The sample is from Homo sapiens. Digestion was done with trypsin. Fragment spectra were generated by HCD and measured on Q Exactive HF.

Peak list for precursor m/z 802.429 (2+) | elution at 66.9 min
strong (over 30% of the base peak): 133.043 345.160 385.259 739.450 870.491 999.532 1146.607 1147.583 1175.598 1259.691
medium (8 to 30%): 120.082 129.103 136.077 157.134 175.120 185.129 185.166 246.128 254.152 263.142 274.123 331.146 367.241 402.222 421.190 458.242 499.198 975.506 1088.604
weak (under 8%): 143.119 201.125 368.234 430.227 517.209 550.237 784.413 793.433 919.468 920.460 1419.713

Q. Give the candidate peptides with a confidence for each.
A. ALC(+57.02)LFEMPTGVPLR [almost certain]

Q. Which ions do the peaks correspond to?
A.
mz,ion
120.082,immonium F
133.043,immonium C(cam)
157.134,a2
175.120,y1
185.129,b2
246.128,int LC(+57.02)-CO
254.152,int GVP
274.123,int LC(+57.02)
345.160,b3
368.234,y3-NH3
385.259,y3
421.190,int C(+57.02)LF
458.242,b4
550.237,int C(+57.02)LFE
739.450,y7
870.491,y8
999.532,y9
1146.607,y10
1259.691,y11
1419.713,y12

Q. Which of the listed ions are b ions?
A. b2, b3 and b4.

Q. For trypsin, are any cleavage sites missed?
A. There are none.

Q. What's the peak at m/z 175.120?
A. m/z 175.120, ion y1, the last residue (R), charge 1+.